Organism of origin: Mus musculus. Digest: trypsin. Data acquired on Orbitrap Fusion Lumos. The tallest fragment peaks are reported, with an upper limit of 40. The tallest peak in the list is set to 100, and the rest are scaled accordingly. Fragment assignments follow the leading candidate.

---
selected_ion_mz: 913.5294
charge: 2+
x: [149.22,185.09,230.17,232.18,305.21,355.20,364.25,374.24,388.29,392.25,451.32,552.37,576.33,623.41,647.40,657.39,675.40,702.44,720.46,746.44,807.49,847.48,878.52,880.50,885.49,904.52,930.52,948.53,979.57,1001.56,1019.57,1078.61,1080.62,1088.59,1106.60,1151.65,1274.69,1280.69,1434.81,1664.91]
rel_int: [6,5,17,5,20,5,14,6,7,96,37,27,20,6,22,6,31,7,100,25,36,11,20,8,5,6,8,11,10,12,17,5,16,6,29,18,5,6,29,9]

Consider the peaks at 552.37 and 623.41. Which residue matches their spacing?
The separation is 71.04, consistent with alanine (A) at residue mass 71.04.

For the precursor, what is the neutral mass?
From (m/z − 1.00728) × 2 we get 1825.044 Da.

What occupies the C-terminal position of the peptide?
K, that is, lysine.

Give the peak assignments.
451.32 → y_1
552.37 → y_2
623.41 → y_3
720.46 → y_4
807.49 → y_5
878.52 → y_6
979.57 → y_7
1080.62 → y_8
1151.65 → y_9
1434.81 → y_12
392.25 → b_1
576.33 → b_3
675.40 → b_4
746.44 → b_5
847.48 → b_6
948.53 → b_7
1019.57 → b_8
1106.60 → b_9
1274.69 → b_11
702.44 → y_4-H2O
657.39 → b_4-H2O
930.52 → b_7-H2O
1001.56 → b_8-H2O
1088.59 → b_9-H2O
364.25 → a_1
647.40 → a_4
1078.61 → a_9
904.52 → p-H2O(2+)
185.09 → internal-PS
355.20 → internal-PSVA
305.21 → whole tag

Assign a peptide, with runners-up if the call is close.
[TMTpro]-SPSVATTASPATK[TMTpro]
Est. probability: 0.99
Other possibilities: none in contention

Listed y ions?
y1, y2, y3, y4, y5, y6, y7, y8, y9 and y12.

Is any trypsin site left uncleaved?
No.